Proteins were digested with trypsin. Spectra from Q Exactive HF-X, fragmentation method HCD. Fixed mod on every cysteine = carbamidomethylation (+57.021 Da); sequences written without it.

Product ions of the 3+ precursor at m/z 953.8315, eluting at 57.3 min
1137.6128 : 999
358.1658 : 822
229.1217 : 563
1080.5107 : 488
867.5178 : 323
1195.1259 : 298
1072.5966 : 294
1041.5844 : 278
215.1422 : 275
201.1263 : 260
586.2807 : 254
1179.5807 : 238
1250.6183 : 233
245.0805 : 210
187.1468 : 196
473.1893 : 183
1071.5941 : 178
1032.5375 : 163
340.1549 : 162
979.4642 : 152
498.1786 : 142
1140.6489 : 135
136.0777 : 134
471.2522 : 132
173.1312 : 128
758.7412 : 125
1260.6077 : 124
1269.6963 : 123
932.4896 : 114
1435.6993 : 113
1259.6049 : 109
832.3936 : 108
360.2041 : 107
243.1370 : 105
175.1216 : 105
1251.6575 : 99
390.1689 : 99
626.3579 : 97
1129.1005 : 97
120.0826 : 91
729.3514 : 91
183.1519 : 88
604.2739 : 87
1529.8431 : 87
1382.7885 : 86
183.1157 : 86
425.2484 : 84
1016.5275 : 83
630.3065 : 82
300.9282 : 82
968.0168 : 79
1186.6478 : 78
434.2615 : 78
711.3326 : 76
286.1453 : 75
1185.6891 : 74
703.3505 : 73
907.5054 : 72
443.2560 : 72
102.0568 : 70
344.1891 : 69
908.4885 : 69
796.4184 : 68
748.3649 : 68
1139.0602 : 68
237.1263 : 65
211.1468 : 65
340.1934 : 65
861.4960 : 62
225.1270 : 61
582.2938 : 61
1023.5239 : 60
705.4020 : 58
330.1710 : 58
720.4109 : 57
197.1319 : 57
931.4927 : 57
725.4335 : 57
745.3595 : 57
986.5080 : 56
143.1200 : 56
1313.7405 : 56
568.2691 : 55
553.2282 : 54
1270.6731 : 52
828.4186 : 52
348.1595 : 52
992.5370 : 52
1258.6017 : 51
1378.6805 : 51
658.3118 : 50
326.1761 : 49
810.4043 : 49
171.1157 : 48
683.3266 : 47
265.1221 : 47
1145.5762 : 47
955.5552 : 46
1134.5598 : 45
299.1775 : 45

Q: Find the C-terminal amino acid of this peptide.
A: Lysine (K)

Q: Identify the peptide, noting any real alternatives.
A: LDELDPIEQNYFLEVSSPGAERPLK [confident]

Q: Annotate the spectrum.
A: y8 867.5178 | y8^2+ 434.2615 | y10 1041.5844 | y11 1140.6489 | y12 1269.6963 | y13 1382.7885 | y14 1529.8431 | y17^2+ 968.0168 | y18^2+ 1032.5375 | y20^2+ 1137.6128 | y21^2+ 1195.1259 | y22^2+ 1251.6575 | b2 229.1217 | b3 358.1658 | b4 471.2522 | b5 586.2807 | b7 796.4184 | y18-H2O^2+ 1023.5239 | y20-NH3^2+ 1129.1005 | b3-H2O 340.1549 | b5-H2O 568.2691 | a2 201.1263 | a3 330.1710 | a4 443.2560 | int. PI-CO 183.1519 | int. PI 211.1468 | int. EL-H2O 225.1270 | int. EL 243.1370 | int. DE 245.0805 | int. LDP 326.1761 | int. PIE 340.1934 | int. PIEQN 582.2938 | int. PIEQNY 745.3595 | imm. E 102.0568 | imm. F 120.0826 | imm. Y 136.0777
Another precursor seems to contribute: TLEEGQAVTFEVEDGQR/2 at m/z 954.46, with y1 175.1216 | b2 215.1422 | b3 344.1891 | y3 360.2041 | y5 604.2739 | b6 658.3118 | y6 703.3505 | b7 729.3514 | b8 828.4186 | y7 832.3936 | y8 979.4642 | y9 1080.5107 | y10 1179.5807 | y11 1250.6183 | y12 1378.6805 | y13 1435.6993